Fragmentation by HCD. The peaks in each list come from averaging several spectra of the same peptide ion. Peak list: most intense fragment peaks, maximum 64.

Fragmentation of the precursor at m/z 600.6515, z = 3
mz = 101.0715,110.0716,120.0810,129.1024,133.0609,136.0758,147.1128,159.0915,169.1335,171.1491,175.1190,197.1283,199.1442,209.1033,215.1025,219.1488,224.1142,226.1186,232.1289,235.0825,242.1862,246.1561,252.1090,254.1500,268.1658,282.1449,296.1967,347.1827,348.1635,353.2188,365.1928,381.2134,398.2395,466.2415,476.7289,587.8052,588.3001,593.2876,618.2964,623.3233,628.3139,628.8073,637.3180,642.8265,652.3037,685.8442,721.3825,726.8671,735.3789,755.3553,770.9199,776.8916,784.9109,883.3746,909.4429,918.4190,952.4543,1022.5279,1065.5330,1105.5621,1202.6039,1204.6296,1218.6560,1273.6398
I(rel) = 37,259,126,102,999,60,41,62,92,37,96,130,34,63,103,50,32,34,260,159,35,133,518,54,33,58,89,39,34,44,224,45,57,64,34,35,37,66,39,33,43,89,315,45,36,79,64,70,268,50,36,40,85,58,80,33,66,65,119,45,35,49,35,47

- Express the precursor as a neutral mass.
  With 1.00728 as the proton mass, (m/z − 1.00728) × 3 = 1798.933 Da.

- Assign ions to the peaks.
  133.0609 is y1 +N | 232.1289 is y2 +V | 252.1090 is b2 +NH | 365.1928 is b3 +L | 466.2415 is b4 +T | 652.3037 is b6 +GE | 952.4543 is b9 +TQA | 476.7289 is b9^2 | 1065.5330 is b10 +L | 1202.6039 is b11 +H | 1273.6398 is b12 +A | 637.3180 is b12^2 | 685.8442 is b13^2 +P | 735.3789 is b14^2 +V | 784.9109 is b15^2 +V | 215.1025 is y2-NH3 | 235.0825 is b2-NH3 | 347.1827 is b3-H2O | 348.1635 is b3-NH3 | 593.2876 is b11-NH3^2 | 628.3139 is b12-H2O^2 | 628.8073 is b12-NH3^2 | 726.8671 is b14-NH3^2 | 224.1142 is a2 | 169.1335 is internal-PV-CO | 171.1491 is internal-VV-CO | 197.1283 is internal-PV | 199.1442 is internal-VV | 209.1033 is internal-HA | 268.1658 is internal-APV | 296.1967 is internal-PVV | 101.0715 is Q immonium | 110.0716 is H immonium

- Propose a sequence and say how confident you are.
  NHLTGETQALHAPVVVN - 99%

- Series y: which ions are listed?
  y1 and y2.

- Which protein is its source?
  Anaerobic glycerol-3-phosphate dehydrogenase subunit A (glpA, P0A9C0), residues 191 to 207.

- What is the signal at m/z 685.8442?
  The peak at m/z 685.8442 is b13^2: the first 13 residues (NHLTGETQALHAP), charge 2+.